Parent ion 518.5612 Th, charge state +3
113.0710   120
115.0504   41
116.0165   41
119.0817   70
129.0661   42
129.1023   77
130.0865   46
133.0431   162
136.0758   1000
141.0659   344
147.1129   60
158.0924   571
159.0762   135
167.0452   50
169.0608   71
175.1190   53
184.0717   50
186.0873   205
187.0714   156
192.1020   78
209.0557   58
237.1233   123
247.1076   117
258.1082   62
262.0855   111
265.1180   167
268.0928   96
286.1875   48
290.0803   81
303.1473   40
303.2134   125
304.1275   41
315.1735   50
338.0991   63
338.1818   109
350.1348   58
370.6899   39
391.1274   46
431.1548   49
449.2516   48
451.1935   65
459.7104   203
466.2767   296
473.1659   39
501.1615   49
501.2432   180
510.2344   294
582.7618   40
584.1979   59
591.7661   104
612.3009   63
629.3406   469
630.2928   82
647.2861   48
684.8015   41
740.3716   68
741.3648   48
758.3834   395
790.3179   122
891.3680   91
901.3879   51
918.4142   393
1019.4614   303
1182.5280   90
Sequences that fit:
1) NAGEYTC[Carbamidomethyl]EYYRK	high, 99%
Mods: carbamidomethylation on C7
Explained intensity: 76%
Bonds covered: 9 of 11
Peak identities:
113.0710   120 unassigned
115.0504   41 unassigned
116.0165   41 unassigned
119.0817   70 unassigned
129.0661   42 internal-AG
129.1023   77 y(1)-H2O
130.0865   46 y(1)-NH3
133.0431   162 Imm-C(cam)
136.0758   1000 Imm-Y
141.0659   344 unassigned
147.1129   60 y(1)
158.0924   571 a(2)
159.0762   135 internal-GE-CO
167.0452   50 unassigned
169.0608   71 b(2)-NH3
175.1190   53 unassigned
184.0717   50 unassigned
186.0873   205 b(2)
187.0714   156 internal-GE
192.1020   78 unassigned
209.0557   58 unassigned
237.1233   123 internal-YT-CO
247.1076   117 internal-YT-H2O
258.1082   62 internal-AGE
262.0855   111 internal-TC[Carbamidomethyl]
265.1180   167 internal-YT
268.0928   96 unassigned
286.1875   48 y(2)-NH3
290.0803   81 internal-C[Carbamidomethyl]E
303.1473   40 unassigned
303.2134   125 y(2)
304.1275   41 unassigned
315.1735   50 y(4)++
338.0991   63 unassigned
338.1818   109 unassigned
350.1348   58 internal-GEY
370.6899   39 y(5)-H2O++
391.1274   46 internal-TC[Carbamidomethyl]E
431.1548   49 unassigned
449.2516   48 y(3)-NH3
451.1935   65 y(6)-NH3++
459.7104   203 y(6)++
466.2767   296 y(3)
473.1659   39 unassigned
501.1615   49 unassigned
501.2432   180 unassigned
510.2344   294 y(7)++
582.7618   40 y(8)-H2O++
584.1979   59 unassigned
591.7661   104 y(8)++
612.3009   63 unassigned
629.3406   469 y(4)
630.2928   82 unassigned
647.2861   48 y(9)-H2O++
684.8015   41 y(10)++
740.3716   68 y(5)-H2O
741.3648   48 unassigned
758.3834   395 y(5)
790.3179   122 unassigned
891.3680   91 unassigned
901.3879   51 y(6)-NH3
918.4142   393 y(6)
1019.4614   303 y(7)
1182.5280   90 y(8)

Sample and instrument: How were the ions fragmented? By HCD. The sample consists of synthetic peptides.